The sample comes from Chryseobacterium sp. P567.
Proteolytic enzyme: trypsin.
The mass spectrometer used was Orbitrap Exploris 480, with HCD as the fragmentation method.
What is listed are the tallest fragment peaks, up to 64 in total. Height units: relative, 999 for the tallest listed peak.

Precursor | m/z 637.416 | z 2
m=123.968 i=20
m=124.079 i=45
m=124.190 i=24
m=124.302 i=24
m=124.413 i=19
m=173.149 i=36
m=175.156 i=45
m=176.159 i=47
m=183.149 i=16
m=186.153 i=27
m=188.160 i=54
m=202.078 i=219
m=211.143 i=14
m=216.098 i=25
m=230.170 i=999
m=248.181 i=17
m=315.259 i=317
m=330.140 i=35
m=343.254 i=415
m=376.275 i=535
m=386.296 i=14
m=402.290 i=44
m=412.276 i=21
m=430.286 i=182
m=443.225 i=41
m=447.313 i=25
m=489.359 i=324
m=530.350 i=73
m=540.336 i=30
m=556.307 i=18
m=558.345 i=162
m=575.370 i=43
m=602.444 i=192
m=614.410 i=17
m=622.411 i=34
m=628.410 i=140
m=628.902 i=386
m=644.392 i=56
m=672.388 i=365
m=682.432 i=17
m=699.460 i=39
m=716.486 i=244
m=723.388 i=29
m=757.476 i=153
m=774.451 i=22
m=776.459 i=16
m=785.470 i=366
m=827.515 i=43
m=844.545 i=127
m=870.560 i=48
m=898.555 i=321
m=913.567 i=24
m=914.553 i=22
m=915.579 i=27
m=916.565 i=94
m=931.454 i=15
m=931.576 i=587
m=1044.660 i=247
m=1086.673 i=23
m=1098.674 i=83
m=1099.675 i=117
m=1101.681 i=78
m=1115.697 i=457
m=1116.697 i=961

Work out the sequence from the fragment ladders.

Precursor record: m/z 637.416 | charge 2+ | neutral mass 1272.817 Da.

y series (read from the C-terminus; start 19.018, water plus a proton):
y1 376.275: +357.257 = K(+229.16)
y2 489.359: +113.084 = L/I
y3 602.444: +113.085 = L/I
y4 716.486: +114.042 = N
y5 844.545: +128.059 = Q
y6 931.576: +87.031 = S
Beyond the last y ion, up to the whole peptide (MH+): 342.25 = L/I with the terminal +229.16

We read the b series from the N-terminus, starting from a proton (1.007):
b1 343.254: +342.247 = L/I with the terminal +229.16
b2 430.286: +87.032 = S
b3 558.345: +128.059 = Q
b4 672.388: +114.043 = N
b5 785.470: +113.082 = L/I
b6 898.555: +113.085 = L/I
Delta mass, final b ion to full peptide (MH+ minus water): 357.26 = K(+229.16)

So the match is (tmt)-LSQNLLK(tmt), and its mass works out to 1272.817 Da. Telling L from I takes more than these masses.

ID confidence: 90%
Ions assigned:
216.098,int. SQ
230.170,intact tag
315.259,a1
330.140,int. SQN
343.254,b1
376.275,y1
402.290,a2
412.276,b2-H2O
430.286,b2
443.225,int. SQNL
489.359,y2
530.350,a3
540.336,b3-H2O
558.345,b3
602.444,y3
628.410,precursor-H2O^2
628.902,precursor-NH3^2
644.392,a4
672.388,b4
699.460,y4-NH3
716.486,y4
757.476,a5
785.470,b5
827.515,y5-NH3
844.545,y5
870.560,a6
898.555,b6
913.567,y6-H2O
914.553,y6-NH3
931.576,y6